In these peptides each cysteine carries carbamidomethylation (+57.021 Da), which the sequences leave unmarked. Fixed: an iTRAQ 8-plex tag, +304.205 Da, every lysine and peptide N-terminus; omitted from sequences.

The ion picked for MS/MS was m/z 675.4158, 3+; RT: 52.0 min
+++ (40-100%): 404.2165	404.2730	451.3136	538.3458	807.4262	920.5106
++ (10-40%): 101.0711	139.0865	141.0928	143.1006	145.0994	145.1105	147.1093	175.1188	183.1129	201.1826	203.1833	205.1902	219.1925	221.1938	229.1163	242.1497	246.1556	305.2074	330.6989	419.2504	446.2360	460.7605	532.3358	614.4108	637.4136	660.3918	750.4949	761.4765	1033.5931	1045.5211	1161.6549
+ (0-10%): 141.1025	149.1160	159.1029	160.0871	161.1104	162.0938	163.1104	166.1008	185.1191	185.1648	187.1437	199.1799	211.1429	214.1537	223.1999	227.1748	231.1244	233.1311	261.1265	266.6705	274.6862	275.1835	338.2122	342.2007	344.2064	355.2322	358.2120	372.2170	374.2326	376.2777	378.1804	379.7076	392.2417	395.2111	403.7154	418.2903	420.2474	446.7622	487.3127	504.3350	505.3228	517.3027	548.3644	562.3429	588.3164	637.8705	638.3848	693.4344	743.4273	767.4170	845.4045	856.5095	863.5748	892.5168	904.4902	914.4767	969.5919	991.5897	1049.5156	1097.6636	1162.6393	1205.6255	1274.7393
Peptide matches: {"NLQM(+15.99)LLQLLVSK": 0.99}
Mods: oxidation on M4; Monoisotopic mass: 2023.2325 Da; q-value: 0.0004; Taxon: Microcystis aeruginosa; Observed mass: 2023.226 Da
Assignments:
* 101.0711 = Q immonium
* 305.2074 = intact tag
* 355.2322 = int LLQ
* 419.2504 = b1
* 451.3136 = y1
* 487.3127 = y6-18^2
* 504.3350 = a2
* 532.3358 = b2
* 538.3458 = y2
* 637.4136 = y3
* 660.3918 = b3
* 743.4273 = b4-64
* 750.4949 = y4
* 807.4262 = b4
* 856.5095 = b5-64
* 863.5748 = y5
* 892.5168 = a5
* 920.5106 = b5
* 969.5919 = b6-64
* 1033.5931 = b6
* 1161.6549 = b7
* 1274.7393 = b8

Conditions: Species sampled: Microcystis aeruginosa. Conditions of this sample: strain: FACHB-905; material: cells; medium: BG-11 with varied phosphorus; time: 7 days; mixed conditions: phosphorus 5.4 mg/L (2 replicates), 0.054 mg/L (3 replicates), 0 mg/L (3 replicates); fraction: SCX fraction 5. The sample was digested using trypsin. Spectra were acquired by HCD fragmentation; the instrument was Q Exactive HF.